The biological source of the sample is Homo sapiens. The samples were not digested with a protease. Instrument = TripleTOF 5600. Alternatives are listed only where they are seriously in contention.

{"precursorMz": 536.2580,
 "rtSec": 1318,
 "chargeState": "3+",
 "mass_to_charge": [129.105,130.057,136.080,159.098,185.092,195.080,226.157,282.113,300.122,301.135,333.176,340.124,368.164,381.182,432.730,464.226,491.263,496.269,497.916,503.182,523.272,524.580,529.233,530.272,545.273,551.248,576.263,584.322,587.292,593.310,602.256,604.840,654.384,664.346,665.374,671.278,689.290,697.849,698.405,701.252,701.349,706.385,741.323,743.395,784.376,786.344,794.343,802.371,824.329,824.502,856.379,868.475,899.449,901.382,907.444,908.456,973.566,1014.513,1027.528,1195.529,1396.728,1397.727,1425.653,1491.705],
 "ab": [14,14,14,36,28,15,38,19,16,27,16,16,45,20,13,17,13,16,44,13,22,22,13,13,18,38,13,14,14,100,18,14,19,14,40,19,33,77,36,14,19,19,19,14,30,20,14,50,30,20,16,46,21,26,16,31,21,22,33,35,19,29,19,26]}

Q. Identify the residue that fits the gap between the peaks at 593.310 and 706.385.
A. It works out to 113.075, which fits leucine or isoleucine (L/I) (residue mass 113.084).

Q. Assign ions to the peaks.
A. 368.164 [y2 +WY], 496.269 [y3 +K], 593.310 [y4 +P], 706.385 [y5 +I], 908.456 [y7 +SD], 523.272 [y8^2 +H], 697.849 [y11^2 +SVY], 1491.705 [y12 +P], 497.916 [y12^3], 300.122 [b3 +DPS], 786.344 [b7], 901.382 [b8 +D], 1425.653 [b12], 1027.528 [y8-H2O], 195.080 [b2-H2O], 282.113 [b3-H2O], 381.182 [b4-H2O], 185.092 [a2], 530.272 [precursor-H2O^3], 340.124 [internal HSD]

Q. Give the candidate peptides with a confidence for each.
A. DPSVYHSDIPKWY (0.99)